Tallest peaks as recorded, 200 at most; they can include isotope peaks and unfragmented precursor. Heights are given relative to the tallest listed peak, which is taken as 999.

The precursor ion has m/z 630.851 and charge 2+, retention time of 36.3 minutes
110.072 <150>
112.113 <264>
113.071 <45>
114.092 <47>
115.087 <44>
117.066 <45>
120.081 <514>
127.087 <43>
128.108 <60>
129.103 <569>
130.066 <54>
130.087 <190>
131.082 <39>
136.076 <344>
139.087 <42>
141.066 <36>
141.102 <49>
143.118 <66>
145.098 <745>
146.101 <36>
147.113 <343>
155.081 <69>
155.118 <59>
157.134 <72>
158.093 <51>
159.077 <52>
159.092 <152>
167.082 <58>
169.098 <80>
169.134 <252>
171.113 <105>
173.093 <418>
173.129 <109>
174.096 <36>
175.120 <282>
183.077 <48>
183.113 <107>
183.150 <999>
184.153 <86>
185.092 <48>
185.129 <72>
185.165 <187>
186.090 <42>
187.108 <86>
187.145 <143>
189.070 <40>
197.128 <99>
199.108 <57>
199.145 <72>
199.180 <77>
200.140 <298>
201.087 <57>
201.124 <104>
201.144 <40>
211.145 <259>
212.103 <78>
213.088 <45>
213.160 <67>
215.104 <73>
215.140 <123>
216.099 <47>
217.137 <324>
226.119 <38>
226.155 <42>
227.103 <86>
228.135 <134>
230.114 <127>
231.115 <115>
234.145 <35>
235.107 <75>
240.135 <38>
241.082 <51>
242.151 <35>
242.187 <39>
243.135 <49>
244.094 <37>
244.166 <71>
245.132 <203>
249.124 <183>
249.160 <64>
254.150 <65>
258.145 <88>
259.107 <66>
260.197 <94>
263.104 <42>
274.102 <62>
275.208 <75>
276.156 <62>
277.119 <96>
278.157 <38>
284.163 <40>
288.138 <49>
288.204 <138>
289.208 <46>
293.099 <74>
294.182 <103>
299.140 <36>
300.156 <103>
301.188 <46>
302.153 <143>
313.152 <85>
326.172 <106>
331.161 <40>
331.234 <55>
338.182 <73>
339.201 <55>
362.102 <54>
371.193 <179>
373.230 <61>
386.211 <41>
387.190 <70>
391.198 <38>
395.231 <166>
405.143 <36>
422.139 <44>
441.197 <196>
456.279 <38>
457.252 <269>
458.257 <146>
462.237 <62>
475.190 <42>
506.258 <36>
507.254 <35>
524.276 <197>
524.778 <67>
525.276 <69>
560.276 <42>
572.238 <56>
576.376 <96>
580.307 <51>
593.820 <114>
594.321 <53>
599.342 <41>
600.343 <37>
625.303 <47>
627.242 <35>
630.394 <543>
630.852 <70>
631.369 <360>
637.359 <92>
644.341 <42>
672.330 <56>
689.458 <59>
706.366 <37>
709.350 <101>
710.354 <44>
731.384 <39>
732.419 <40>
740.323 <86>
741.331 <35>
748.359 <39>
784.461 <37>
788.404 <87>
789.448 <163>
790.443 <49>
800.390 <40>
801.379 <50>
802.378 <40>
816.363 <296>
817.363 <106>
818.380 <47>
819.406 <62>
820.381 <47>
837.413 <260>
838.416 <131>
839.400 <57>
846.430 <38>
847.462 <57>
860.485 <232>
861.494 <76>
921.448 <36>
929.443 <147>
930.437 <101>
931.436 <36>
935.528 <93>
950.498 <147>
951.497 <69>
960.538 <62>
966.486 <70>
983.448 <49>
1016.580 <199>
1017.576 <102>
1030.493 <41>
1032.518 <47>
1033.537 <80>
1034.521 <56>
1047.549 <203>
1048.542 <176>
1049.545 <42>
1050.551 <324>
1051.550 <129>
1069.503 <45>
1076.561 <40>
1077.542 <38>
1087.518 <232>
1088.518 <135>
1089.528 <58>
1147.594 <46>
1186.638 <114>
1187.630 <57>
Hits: {"[Delta:H(2)C(2)]-ALDDMISTLKK": 0.80}
Peak labels: 129.10: y1-H2O, 130.09: y1-NH3, 147.11: y1, 183.15: a2, 184.15: a2+i, 211.15: b2, 275.21: y2, 326.17: b3, 441.20: b4, 572.24: b5, 576.38: y5, 630.85: p^2, 689.46: y6, 935.53: y8, 1033.54: y9-NH3, 1050.55: y9, 1051.55: y9+i

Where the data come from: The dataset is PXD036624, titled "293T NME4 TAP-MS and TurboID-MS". Sample organism: Homo sapiens. Recorded for this sample: strain: HEK293T; material: cells; treatment: bait: NME4. The digestion used trypsin. Fragmentation by HCD; spectra measured on Q Exactive HF.